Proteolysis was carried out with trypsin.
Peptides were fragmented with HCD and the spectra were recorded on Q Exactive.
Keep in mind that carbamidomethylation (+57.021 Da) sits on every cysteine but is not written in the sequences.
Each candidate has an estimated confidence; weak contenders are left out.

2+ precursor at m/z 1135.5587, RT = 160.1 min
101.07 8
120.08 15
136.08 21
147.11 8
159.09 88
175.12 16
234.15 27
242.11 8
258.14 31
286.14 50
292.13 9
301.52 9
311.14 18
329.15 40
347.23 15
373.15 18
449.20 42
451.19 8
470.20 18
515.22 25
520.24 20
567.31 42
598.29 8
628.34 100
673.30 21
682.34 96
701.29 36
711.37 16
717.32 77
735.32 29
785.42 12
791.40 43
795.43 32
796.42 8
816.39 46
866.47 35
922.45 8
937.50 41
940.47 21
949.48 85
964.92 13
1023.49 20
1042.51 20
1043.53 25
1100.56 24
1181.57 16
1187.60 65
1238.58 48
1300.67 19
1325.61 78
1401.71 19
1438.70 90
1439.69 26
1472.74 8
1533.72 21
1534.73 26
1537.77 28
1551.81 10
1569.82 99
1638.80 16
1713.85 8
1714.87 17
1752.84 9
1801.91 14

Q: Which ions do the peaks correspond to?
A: 147.11 (y1 +K); 234.15 (y2 +S); 347.23 (y3 +L); 567.31 (y5 +GY); 682.34 (y6 +D); 795.43 (y7 +L); 866.47 (y8 +A); 937.50 (y9 +A); 1100.56 (y10 +Y); 1187.60 (y11 +S); 1300.67 (y12 +I); 1401.71 (y13 +T); 1569.82 (y15 +PA); 785.42 (y15++); 1713.85 (y17 +GS); 949.48 (y19++ +PS); 1042.51 (y20++ +W); 373.15 (b3 +ADW); 470.20 (b4 +P); 701.29 (b7 +SGS); 1551.81 (y15-H2O); 940.47 (y19-H2O++); 673.30 (a7); 242.11 (int PSG); 286.14 (int LDG); 329.15 (int PSGS); 449.20 (int LDGY); 136.08 (Imm-Y); 159.09 (Imm-W); 1714.87 (y17 M+1)

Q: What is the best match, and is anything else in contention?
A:
* ADWPSGSPATISYAALDGYLSK (prob. 90%)

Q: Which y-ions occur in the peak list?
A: y1, y2, y3, y5, y6, y7, y8, y9, y10, y11, y12, y13, y15, y17, y19 and y20.

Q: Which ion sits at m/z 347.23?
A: That peak, m/z 347.23, is y3: the last 3 residues (LSK), charge 1+.

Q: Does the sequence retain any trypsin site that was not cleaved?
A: Count: 0.